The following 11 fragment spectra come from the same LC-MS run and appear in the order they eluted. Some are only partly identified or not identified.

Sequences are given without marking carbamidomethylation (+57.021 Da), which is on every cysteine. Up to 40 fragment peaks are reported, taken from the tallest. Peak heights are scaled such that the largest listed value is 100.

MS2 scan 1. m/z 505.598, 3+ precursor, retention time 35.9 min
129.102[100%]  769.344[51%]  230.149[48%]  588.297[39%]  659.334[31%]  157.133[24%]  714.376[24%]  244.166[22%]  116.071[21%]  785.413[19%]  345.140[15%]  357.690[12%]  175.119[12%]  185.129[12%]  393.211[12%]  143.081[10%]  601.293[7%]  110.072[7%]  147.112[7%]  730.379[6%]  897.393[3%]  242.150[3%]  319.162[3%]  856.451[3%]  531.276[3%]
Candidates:
  ALKESGQAAAGGETKP	98%
Cleavages seen: 8 of 15; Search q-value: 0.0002; Residues the ladder does not order: A1-L2, K3-Q7, G12-T14
Assigned peaks:
129.102[100%][?]  769.344[51%][?]  230.149[48%][int(TK)]  588.297[39%][y6]  659.334[31%][y7]  157.133[24%][a2]  714.376[24%][b7]  244.166[22%][y2]  116.071[21%][y1]  785.413[19%][b8]  345.140[15%][int(GGET)]  357.690[12%][b7²⁺]  175.119[12%][?]  185.129[12%][b2]  393.211[12%][b8²⁺]  143.081[10%][int(AA)]  601.293[7%][?]  110.072[7%][?]  147.112[7%][?]  730.379[6%][?]  897.393[3%][?]  242.150[3%][?]  319.162[3%][?]  856.451[3%][b9]  531.276[3%][y5]

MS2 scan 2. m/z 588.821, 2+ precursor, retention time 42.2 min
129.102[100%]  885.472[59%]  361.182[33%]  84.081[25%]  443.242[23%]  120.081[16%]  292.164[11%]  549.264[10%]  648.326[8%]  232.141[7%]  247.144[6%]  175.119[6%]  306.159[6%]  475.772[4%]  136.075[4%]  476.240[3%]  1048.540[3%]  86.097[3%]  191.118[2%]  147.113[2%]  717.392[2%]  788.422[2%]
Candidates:
  KYPAQLSGGQK	99%
Cleavages seen: 6 of 10; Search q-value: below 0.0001; Residues the ladder does not order: P3-A4, Q5-L6, G8-Q10
Assigned peaks:
129.102[100%][y1-H2O]  885.472[59%][y9]  361.182[33%][?]  84.081[25%][immonium K-NH3]  443.242[23%][y9²⁺]  120.081[16%][?]  292.164[11%][b2]  549.264[10%][?]  648.326[8%][?]  232.141[7%][?]  247.144[6%][?]  175.119[6%][?]  306.159[6%][?]  475.772[4%][?]  136.075[4%][immonium Y]  476.240[3%][y5]  1048.540[3%][y10]  86.097[3%][immonium L/I]  191.118[2%][?]  147.113[2%][y1]  717.392[2%][y7]  788.422[2%][b7]

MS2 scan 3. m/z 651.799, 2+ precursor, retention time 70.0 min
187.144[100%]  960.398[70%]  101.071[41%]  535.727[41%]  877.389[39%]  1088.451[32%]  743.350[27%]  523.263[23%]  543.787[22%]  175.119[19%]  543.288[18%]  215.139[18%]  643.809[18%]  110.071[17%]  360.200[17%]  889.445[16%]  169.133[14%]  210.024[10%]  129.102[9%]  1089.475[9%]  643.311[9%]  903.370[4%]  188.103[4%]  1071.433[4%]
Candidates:
  TLQGCGYYGGAR	99%
Cleavages seen: 7 of 11; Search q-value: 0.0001; Residues the ladder does not order: T1-L2, G6-Y7, G9-A11
Assigned peaks:
187.144[100%][a2]  960.398[70%][y9]  101.071[41%][immonium Q]  535.727[41%][?]  877.389[39%][?]  1088.451[32%][y10]  743.350[27%][y7]  523.263[23%][y5]  543.787[22%][?]  175.119[19%][y1]  543.288[18%][?]  215.139[18%][b2]  643.809[18%][?]  110.071[17%][?]  360.200[17%][y4]  889.445[16%][?]  169.133[14%][?]  210.024[10%][?]  129.102[9%][?]  1089.475[9%][?]  643.311[9%][?]  903.370[4%][y8]  188.103[4%][?]  1071.433[4%][y10-NH3]

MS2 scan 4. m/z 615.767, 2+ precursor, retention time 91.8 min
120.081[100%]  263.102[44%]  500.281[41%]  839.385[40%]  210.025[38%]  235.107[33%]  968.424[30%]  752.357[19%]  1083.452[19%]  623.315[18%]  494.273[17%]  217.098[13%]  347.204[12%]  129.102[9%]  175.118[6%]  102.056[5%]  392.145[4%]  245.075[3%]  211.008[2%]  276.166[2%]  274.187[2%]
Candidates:
  FDESEEFATR	99%
Cleavages seen: 9 of 9; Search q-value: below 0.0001; Residues the ladder does not order: none
Assigned peaks:
120.081[100%][immonium F]  263.102[44%][b2]  500.281[41%][?]  839.385[40%][y7]  210.025[38%][?]  235.107[33%][a2]  968.424[30%][y8]  752.357[19%][y6]  1083.452[19%][y9]  623.315[18%][y5]  494.273[17%][y4]  217.098[13%][?]  347.204[12%][y3]  129.102[9%][?]  175.118[6%][y1]  102.056[5%][immonium E]  392.145[4%][b3]  245.075[3%][int(DE)]  211.008[2%][?]  276.166[2%][y2]  274.187[2%][?]

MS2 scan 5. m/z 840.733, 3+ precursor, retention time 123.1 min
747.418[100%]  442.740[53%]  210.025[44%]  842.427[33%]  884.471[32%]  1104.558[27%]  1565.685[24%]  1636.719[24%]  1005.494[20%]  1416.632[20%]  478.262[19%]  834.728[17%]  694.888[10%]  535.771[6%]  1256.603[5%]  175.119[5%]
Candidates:
  LRGNQCIYVCADDAHGSAIMLR	90%
Cleavages seen: 9 of 21; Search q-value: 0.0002; Residues the ladder does not order: L1-I7, A11-D12, G16-L21
Assigned peaks:
747.418[100%][y7]  442.740[53%][y8²⁺]  210.025[44%][?]  842.427[33%][b7]  884.471[32%][y8]  1104.558[27%][b9]  1565.685[24%][b13]  1636.719[24%][b14]  1005.494[20%][b8]  1416.632[20%][y13]  478.262[19%][y9²⁺]  834.728[17%][p-H2O³⁺]  694.888[10%][?]  535.771[6%][y10²⁺]  1256.603[5%][y12]  175.119[5%][y1]

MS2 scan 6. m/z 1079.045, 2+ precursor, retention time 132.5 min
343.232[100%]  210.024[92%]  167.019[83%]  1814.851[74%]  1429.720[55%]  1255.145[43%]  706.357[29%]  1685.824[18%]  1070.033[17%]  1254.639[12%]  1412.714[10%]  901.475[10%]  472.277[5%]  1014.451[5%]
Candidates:
  AWVEGERADEGLTTGIEPVK	60%
Assigned peaks:
343.232[100%][y3]  210.024[92%][?]  167.019[83%][?]  1814.851[74%][b17]  1429.720[55%][?]  1255.145[43%][?]  706.357[29%][?]  1685.824[18%][b16]  1070.033[17%][p-H2O²⁺]  1254.639[12%][?]  1412.714[10%][?]  901.475[10%][?]  472.277[5%][y4]  1014.451[5%][b9]

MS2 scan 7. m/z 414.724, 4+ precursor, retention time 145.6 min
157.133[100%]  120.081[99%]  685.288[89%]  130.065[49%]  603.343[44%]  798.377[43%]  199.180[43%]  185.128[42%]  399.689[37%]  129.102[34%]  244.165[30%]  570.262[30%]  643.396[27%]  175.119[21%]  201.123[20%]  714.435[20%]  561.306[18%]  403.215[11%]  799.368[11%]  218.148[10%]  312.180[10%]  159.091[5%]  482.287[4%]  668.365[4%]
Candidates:
  FKDLGLAIIDEEHR	90%
Cleavages seen: 6 of 13; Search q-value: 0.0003; Residues the ladder does not order: F1-G5, L6-I8
Assigned peaks:
157.133[100%][int(LA-CO)]  120.081[99%][immonium F]  685.288[89%][y5]  130.065[49%][?]  603.343[44%][?]  798.377[43%][y6]  199.180[43%][?]  185.128[42%][int(LA)]  399.689[37%][y6²⁺]  129.102[34%][?]  244.165[30%][?]  570.262[30%][y4]  643.396[27%][?]  175.119[21%][y1]  201.123[20%][?]  714.435[20%][?]  561.306[18%][b5]  403.215[11%][?]  799.368[11%][?]  218.148[10%][?]  312.180[10%][y2]  159.091[5%][?]  482.287[4%][?]  668.365[4%][?]

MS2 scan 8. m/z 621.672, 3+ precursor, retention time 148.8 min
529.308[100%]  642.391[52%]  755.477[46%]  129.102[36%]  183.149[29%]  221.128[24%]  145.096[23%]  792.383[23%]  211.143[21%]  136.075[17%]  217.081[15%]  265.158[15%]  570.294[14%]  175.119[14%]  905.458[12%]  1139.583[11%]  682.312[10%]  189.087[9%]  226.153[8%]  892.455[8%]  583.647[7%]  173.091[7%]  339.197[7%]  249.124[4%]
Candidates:
  SEPLPDAQGNVILPSAVR	90%
Cleavages seen: 5 of 17; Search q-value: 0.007; Residues the ladder does not order: S1-E2, P3-V11, P14-V17
Assigned peaks:
529.308[100%][y5]  642.391[52%][y6]  755.477[46%][y7]  129.102[36%][?]  183.149[29%][int(PL-CO)]  221.128[24%][?]  145.096[23%][?]  792.383[23%][?]  211.143[21%][int(PL)]  136.075[17%][?]  217.081[15%][b2]  265.158[15%][y5²⁺]  570.294[14%][?]  175.119[14%][y1]  905.458[12%][?]  1139.583[11%][?]  682.312[10%][?]  189.087[9%][a2]  226.153[8%][?]  892.455[8%][?]  583.647[7%][?]  173.091[7%][?]  339.197[7%][?]  249.124[4%][?]

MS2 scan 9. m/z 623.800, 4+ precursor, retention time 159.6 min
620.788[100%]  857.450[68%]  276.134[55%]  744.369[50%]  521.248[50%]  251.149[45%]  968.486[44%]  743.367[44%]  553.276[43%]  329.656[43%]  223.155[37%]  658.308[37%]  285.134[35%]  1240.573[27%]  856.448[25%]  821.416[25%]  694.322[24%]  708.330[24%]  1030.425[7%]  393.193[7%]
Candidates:
  HLEQAELFHFPLDDAAHQSMR	99%
Cleavages seen: 10 of 20; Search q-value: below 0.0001; Residues the ladder does not order: H1-L2, E3-E6, P11-L12, D13-A16, S19-R21
Assigned peaks:
620.788[100%][y11²⁺]  857.450[68%][?]  276.134[55%][?]  744.369[50%][?]  521.248[50%][y4]  251.149[45%][b2]  968.486[44%][b8]  743.367[44%][?]  553.276[43%][b9²⁺]  329.656[43%][y5²⁺]  223.155[37%][a2]  658.308[37%][y5]  285.134[35%][int(FH)]  1240.573[27%][y11]  856.448[25%][?]  821.416[25%][b7]  694.322[24%][y12²⁺]  708.330[24%][b6]  1030.425[7%][y9]  393.193[7%][y3]

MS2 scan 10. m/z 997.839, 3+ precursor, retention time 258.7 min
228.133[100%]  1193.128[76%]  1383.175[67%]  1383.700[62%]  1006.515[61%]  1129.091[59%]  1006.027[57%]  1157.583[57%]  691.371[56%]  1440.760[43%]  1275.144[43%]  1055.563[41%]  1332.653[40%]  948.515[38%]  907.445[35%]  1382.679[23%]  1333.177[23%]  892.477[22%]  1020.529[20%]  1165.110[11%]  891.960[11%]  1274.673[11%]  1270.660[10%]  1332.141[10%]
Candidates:
  NLTDYGAFVDLGGIDGLLHITDMAWKR	99%
Cleavages seen: 14 of 26; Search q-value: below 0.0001; Residues the ladder does not order: N1-L2, T3-D4, G6-A7, G12-D15, G16-L17, T21-D22, M23-R27
Assigned peaks:
228.133[100%][b2]  1193.128[76%][y22²⁺]  1383.175[67%][y25²⁺ M+1]  1383.700[62%][?]  1006.515[61%][?]  1129.091[59%][y20²⁺]  1006.027[57%][y18²⁺]  1157.583[57%][y9]  691.371[56%][y5]  1440.760[43%][y12]  1275.144[43%][?]  1055.563[41%][y19²⁺]  1332.653[40%][?]  948.515[38%][y17²⁺]  907.445[35%][y7]  1382.679[23%][y25²⁺]  1333.177[23%][?]  892.477[22%][?]  1020.529[20%][y8]  1165.110[11%][?]  891.960[11%][y16²⁺]  1274.673[11%][y23²⁺]  1270.660[10%][y10]  1332.141[10%][?]

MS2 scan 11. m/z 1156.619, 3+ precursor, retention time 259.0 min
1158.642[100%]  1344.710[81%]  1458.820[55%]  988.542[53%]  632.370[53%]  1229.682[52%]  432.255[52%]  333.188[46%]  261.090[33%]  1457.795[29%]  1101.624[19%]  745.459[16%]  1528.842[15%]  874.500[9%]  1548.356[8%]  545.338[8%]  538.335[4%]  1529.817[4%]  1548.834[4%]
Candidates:
  EMLPVVNKPLIQYGVEEALDAGLNEISIVTGR	90%
Cleavages seen: 14 of 31; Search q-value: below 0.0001; Residues the ladder does not order: E1-M2, L3-E17, T30-R32
Assigned peaks:
1158.642[100%][y11]  1344.710[81%][y13]  1458.820[55%][?]  988.542[53%][y9]  632.370[53%][y6]  1229.682[52%][y12]  432.255[52%][y4]  333.188[46%][y3]  261.090[33%][b2]  1457.795[29%][y14]  1101.624[19%][y10]  745.459[16%][y7]  1528.842[15%][y15]  874.500[9%][y8]  1548.356[8%][?]  545.338[8%][y5]  538.335[4%][int(PVVNK)]  1529.817[4%][?]  1548.834[4%][?]

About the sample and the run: Sample origin: Pseudomonas putida KT2440. Recorded for this sample: strain: PaW85 (KT2440 isogenic); material: whole cells; genotype: rluA deletion; medium: M9 glucose + casamino acids; time: mid-log phase. The peptides come from proteins digested with trypsin. The experiment used LTQ Orbitrap XL as its mass spectrometer.